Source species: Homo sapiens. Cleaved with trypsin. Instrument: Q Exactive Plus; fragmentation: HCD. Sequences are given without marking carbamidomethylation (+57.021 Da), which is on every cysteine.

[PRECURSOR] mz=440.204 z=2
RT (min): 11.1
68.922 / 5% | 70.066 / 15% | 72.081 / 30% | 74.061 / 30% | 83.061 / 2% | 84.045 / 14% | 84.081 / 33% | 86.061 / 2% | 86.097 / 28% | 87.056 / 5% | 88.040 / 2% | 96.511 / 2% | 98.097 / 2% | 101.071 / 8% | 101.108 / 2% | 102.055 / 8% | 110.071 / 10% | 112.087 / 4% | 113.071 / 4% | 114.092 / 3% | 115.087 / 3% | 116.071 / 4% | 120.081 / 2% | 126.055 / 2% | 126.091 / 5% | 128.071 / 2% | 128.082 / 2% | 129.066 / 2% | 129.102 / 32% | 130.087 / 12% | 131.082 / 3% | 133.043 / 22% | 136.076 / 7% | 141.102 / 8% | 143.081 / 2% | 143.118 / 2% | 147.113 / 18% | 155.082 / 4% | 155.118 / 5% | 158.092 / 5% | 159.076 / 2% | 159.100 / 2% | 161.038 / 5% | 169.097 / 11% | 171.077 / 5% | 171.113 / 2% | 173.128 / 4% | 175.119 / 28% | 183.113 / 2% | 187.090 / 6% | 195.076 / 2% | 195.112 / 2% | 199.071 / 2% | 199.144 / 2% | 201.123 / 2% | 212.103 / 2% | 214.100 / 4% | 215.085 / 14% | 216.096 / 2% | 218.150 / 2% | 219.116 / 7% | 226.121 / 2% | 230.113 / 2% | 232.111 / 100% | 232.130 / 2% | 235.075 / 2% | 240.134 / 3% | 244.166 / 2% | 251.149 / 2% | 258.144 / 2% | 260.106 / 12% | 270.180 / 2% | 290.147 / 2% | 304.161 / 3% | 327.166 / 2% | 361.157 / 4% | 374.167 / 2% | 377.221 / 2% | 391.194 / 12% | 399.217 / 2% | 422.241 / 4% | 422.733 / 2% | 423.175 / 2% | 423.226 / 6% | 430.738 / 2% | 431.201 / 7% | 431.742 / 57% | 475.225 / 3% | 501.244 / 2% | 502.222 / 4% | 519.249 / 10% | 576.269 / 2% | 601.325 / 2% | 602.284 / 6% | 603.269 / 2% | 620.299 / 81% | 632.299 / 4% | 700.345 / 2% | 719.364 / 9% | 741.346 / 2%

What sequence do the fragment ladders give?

Converting the precursor at m/z 440.204 (2+) to neutral mass gives 878.393 Da.

y ladder, starting at 19.018 for water plus a proton, read from the C-terminus:
y1 175.119: +156.101 = R
y2 304.161: +129.042 = E
y3 391.194: +87.033 = S
y4 519.249: +128.055 = Q
y5 620.299: +101.050 = T
y6 719.364: +99.065 = V
Taking the last y ion from MH+ leaves 160.04 = C(+57.02)

Reading from the N-terminal end, the b series starts at a proton (1.007):
b2 260.106: +259.099 = perhaps C(+57.02) + V, or M + Q (order unknown)
b3 361.157: +101.051 = T

Match = CVTQSER, mass (calc.) = 878.392 Da.

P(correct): 99%
Ions assigned:
m/z 72.081: imm V
m/z 74.061: imm T
m/z 84.045: imm E-H2O
m/z 101.071: imm Q
m/z 102.055: imm E
m/z 112.087: imm R-NH3
m/z 133.043: a1+
m/z 158.092: y1-NH3+
m/z 173.128: int(VT-CO)
m/z 175.119: y1+
m/z 183.113: int(VT-H2O)
m/z 201.123: int(VT)
m/z 212.103: int(TQ-H2O)
m/z 216.096: int(QS)
m/z 230.113: int(TQ)
m/z 232.111: a2+
m/z 260.106: b2+
m/z 304.161: y2+
m/z 361.157: b3+
m/z 374.167: y3-NH3+
m/z 391.194: y3+
m/z 431.201: precursor-H2O++
m/z 501.244: y4-H2O+
m/z 502.222: y4-NH3+
m/z 519.249: y4+
m/z 602.284: y5-H2O+
m/z 603.269: y5-NH3+
m/z 620.299: y5+
m/z 719.364: y6+